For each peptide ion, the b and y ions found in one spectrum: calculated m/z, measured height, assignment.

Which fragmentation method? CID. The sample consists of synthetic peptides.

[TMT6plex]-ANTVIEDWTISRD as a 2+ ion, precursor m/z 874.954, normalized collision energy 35
301.207 14 b1
415.250 7 b2
516.298 43 b3
615.366 21 b4
724.854 7 y12^2
728.450 18 b5
777.389 57 y6
808.436 100 b12^2
857.493 46 b6
892.416 7 y7
972.520 43 b7
1021.458 4 y8
1134.543 7 y9
1233.611 4 y10
1259.647 4 b9
1448.702 4 y12

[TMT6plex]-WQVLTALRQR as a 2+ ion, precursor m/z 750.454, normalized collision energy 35
303.178 25 y2
416.250 50 b1
544.308 58 b2
572.363 17 y4
599.369 42 b8^2
643.377 92 b3
663.398 100 b9^2
744.448 8 y6
756.461 33 b4
857.508 67 b5
928.545 25 b6
956.600 17 y8
1041.629 33 b7
1084.659 25 y9
1197.731 25 b8
1325.789 50 b9

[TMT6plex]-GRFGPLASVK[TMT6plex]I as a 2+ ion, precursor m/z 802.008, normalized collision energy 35
287.192 2 b1
372.721 1 b5^2
443.293 7 b2
489.360 15 y2
508.298 1 b8^2
557.832 8 b9^2
588.428 6 y3
590.361 2 b3
647.383 3 b4
658.916 5 y10^2
675.460 11 y4
736.461 100 b10^2
744.435 15 b5
746.497 14 y5
857.519 4 b6
928.557 7 b7
956.634 6 y7
1013.656 10 y8
1015.589 5 b8
1114.657 10 b9
1160.724 12 y9
1316.825 2 y10

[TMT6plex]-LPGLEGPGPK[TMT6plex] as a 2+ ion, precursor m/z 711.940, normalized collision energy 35
342.716 2 y5^2
343.254 44 b1
376.276 2 y1
473.328 10 y2
497.328 2 b3
530.350 3 y3
540.816 57 y9^2
610.413 10 b4
627.403 17 y4
684.424 44 y5
739.455 24 b5
796.477 9 b6
813.467 9 y6
926.551 2 y7
950.551 5 b8
983.572 2 y8
1080.625 100 y9

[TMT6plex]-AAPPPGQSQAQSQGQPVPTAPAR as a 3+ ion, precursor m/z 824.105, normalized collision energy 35
301.207 6 b1
343.209 21 y3
372.244 38 b2
414.246 10 y4
468.767 2 y9^2
469.297 3 b3
515.294 2 y5
561.307 2 y11^2
566.350 2 b4
604.823 3 y12^2
612.346 100 y6
668.852 2 y13^2
704.371 5 y14^2
711.415 3 y7
720.424 2 b6
768.400 7 y15^2
808.468 50 y8
811.916 12 y16^2
848.483 8 b7
935.515 4 b8
936.526 4 y9
993.548 11 y10
1050.035 3 y21^2
1063.573 7 b9
1085.554 1 y22^2
1121.606 4 y11
1134.610 7 b10
1208.638 3 y12
1262.669 10 b11
1349.701 3 b12
1477.760 3 b13
1534.781 2 b14
1662.840 5 b15
1858.961 2 b17

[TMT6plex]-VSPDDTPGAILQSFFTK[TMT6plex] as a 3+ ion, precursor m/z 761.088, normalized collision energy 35
312.700 2 y3^2
329.239 11 b1
376.276 83 y1
416.271 6 b2
477.323 64 y2
493.779 6 y6^2
513.323 2 b3
550.321 3 y7^2
606.863 17 y8^2
624.392 100 y3
628.350 4 b4
642.382 2 y9^2
670.892 4 y10^2
719.419 12 y11^2
743.377 24 b5
769.943 2 y12^2
771.460 40 y4
827.456 1 y13^2
844.425 43 b6
858.492 38 y5
933.496 2 y15^2
986.551 19 y6
998.499 2 b8
1069.536 24 b9
1099.635 7 y7
1182.620 35 b10
1295.704 19 b11
1423.763 3 b12

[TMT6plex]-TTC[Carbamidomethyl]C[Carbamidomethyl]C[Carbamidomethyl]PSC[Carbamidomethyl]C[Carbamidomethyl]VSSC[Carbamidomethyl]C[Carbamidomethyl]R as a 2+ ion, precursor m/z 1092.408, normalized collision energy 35
331.218 4 b1
335.150 2 y2
432.266 5 b2
495.180 5 y3
582.212 11 y4
592.296 7 b3
669.244 31 y5
752.327 16 b4
768.313 10 y6
912.357 56 b5
927.303 3 y14^2
928.343 14 y7
1009.410 6 b6
1096.442 3 b7
1175.406 9 y9
1256.473 13 b8
1272.459 100 y10
1416.504 19 b9
1432.490 27 y11
1515.572 38 b10
1592.520 17 y12
1602.604 15 b11
1689.636 6 b12
1752.551 15 y13
1849.667 3 b13
1853.598 18 y14

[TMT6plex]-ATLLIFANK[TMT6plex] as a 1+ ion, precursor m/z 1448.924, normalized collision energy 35
402.255 1 b2
490.319 16 y2
515.339 38 b3
561.356 24 y3
628.423 90 b4
708.424 64 y4
741.507 100 b5
821.508 34 y5
888.576 83 b6
934.592 24 y6
959.613 60 b7
1047.676 18 y7
1073.656 41 b8
1148.724 35 y8

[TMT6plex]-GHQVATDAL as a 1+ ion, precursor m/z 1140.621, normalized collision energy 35
424.251 6 b2
552.309 22 b3
651.378 26 b4
722.415 22 b5
823.462 9 b6
854.437 4 y8
938.489 100 b7
1009.526 38 b8

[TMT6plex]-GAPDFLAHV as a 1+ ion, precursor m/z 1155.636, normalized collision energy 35
358.229 4 b2
570.308 52 b4
586.335 5 y5
701.362 1 y6
717.377 28 b5
798.414 26 y7
830.461 62 b6
869.452 6 y8
901.498 100 b7
1038.557 89 b8

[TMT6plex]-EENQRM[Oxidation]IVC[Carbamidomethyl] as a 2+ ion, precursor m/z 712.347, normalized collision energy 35
278.117 3 y2
359.213 8 b1
443.733 9 b5^2
488.255 13 b2
517.250 7 b6^2
533.244 3 y8^2
538.236 1 y4
573.792 26 b7^2
602.298 3 b3
623.327 100 b8^2
694.337 70 y5
730.357 9 b4
886.458 5 b5
936.439 8 y7
1065.482 7 y8
1146.578 4 b7
1245.646 4 b8

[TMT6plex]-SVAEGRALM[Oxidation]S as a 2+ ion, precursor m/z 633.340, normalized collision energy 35
415.240 25 b6^2
507.301 25 b8^2
580.818 75 b9^2
616.350 100 b4
650.329 50 y6

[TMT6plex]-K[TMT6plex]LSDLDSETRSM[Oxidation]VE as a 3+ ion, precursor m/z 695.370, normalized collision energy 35
451.789 12 b4^2
565.845 7 b6^2
637.297 2 y5
673.882 100 b8^2
738.345 2 y6
954.420 3 y8
1182.531 2 y10

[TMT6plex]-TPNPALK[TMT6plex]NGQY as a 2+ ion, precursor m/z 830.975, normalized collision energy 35
331.218 35 b1
511.795 2 y7^2
542.314 20 b3
560.322 23 y8^2
590.876 14 b7^2
617.343 3 y9^2
639.366 7 b4
647.898 17 b8^2
665.869 30 y10^2
676.409 14 b9^2
710.403 14 b5
740.438 69 b10^2
823.488 7 b6
838.462 19 y5
951.546 19 y6
1022.583 6 y7
1119.636 47 y8
1180.745 2 b7
1233.679 5 y9
1330.732 100 y10